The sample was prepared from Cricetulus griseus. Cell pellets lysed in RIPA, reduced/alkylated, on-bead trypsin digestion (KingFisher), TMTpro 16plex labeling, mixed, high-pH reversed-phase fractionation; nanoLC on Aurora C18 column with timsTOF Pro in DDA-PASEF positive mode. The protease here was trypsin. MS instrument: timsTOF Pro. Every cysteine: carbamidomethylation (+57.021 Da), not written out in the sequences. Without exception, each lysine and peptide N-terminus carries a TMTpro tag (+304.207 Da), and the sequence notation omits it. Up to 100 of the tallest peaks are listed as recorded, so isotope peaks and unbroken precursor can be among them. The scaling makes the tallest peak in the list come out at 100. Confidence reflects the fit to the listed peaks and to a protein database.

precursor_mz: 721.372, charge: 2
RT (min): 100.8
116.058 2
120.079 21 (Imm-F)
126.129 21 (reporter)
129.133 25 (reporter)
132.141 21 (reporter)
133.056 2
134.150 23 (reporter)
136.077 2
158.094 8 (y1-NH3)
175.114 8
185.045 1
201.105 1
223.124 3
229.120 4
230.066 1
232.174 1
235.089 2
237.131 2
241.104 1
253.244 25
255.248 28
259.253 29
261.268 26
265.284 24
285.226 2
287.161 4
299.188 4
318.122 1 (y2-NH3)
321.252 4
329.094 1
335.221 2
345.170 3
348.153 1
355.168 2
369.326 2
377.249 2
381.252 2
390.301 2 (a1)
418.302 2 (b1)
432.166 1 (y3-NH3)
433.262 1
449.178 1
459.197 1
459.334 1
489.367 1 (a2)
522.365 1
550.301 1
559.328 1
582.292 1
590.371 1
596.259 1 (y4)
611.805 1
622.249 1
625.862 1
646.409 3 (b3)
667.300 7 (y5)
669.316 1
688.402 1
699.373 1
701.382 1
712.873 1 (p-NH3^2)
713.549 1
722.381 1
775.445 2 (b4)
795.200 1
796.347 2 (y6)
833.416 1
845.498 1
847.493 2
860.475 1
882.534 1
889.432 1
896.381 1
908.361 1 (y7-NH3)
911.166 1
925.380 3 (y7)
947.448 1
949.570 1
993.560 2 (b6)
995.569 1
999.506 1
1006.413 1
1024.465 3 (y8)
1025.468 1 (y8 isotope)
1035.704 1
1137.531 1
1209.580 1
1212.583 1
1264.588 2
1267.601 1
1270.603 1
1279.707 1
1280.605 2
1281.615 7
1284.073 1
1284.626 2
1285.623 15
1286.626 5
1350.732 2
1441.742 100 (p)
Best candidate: LVEEAFNCR
Certainty: 99%
Alternatives: n/a
Modified residues: only the fixed ones
Intensity explained: 49%
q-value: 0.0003
Measured neutral mass: 1440.729 Da
Stretches of unproven order: N7-R9